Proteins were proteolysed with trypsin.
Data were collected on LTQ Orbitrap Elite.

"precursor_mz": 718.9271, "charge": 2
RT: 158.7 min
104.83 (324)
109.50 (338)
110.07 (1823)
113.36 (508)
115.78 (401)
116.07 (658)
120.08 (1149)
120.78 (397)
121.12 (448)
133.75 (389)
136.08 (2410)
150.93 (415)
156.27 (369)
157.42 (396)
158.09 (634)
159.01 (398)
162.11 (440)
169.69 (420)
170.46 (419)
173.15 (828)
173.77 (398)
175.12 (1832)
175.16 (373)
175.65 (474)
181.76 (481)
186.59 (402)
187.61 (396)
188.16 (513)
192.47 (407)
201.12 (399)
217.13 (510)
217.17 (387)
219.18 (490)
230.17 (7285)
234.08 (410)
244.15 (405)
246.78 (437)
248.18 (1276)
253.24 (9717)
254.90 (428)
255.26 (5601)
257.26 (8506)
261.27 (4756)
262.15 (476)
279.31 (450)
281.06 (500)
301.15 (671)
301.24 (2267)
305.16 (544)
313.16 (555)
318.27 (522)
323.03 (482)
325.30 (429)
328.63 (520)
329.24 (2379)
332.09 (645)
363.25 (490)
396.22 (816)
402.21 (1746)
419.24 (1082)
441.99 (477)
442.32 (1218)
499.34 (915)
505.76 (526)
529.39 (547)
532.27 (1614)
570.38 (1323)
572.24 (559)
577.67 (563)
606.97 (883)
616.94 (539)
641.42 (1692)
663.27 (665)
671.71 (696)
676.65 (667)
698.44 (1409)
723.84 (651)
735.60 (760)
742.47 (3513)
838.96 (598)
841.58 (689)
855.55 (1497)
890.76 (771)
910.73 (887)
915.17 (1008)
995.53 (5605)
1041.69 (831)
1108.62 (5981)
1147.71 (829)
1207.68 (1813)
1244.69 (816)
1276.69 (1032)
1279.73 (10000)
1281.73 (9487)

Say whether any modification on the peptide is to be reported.
Reportable modification: yes; a TMT 6/10/11-plex tag on the N-terminus.

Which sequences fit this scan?
(+229.16)-VIGAATLYPFR (very high, 99%)

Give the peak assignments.
120.08 imm F, 136.08 imm Y, 158.09 y1-NH3, 175.12 y1, 230.17 tag ion, 301.15 internal GAAT, 301.24 a1, 305.16 y2-NH3, 329.24 b1, 402.21 y3-NH3, 419.24 y3, 442.32 b2, 499.34 b3, 570.38 b4, 641.42 b5, 742.47 b6, 855.55 b7, 995.53 y9, 1108.62 y10